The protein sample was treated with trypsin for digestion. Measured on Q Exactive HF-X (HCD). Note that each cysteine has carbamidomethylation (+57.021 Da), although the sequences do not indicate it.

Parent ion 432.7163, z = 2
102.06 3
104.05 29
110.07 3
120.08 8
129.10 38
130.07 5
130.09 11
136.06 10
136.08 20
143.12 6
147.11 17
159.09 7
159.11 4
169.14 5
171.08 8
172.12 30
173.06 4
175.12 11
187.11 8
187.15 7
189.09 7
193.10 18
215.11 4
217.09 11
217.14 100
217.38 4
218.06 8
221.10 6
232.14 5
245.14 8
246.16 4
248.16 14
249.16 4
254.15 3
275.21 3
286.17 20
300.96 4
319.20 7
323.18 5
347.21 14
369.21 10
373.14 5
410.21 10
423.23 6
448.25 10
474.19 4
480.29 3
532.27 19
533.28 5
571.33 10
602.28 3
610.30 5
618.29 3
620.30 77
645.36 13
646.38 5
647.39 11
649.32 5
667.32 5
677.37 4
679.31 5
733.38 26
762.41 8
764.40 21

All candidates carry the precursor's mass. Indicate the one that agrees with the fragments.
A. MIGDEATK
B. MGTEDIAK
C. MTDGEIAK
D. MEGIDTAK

MIGDEATK (A).

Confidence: 0.99
Peaks accounted for:
102.06	imm(E)
104.05	imm(M)
129.10	y1-H2O
130.09	y1-NH3
147.11	y1
217.14	a2
245.14	b2
248.16	y2
319.20	y3
373.14	internal GDEA
448.25	y4
602.28	y6-H2O
620.30	y6
733.38	y7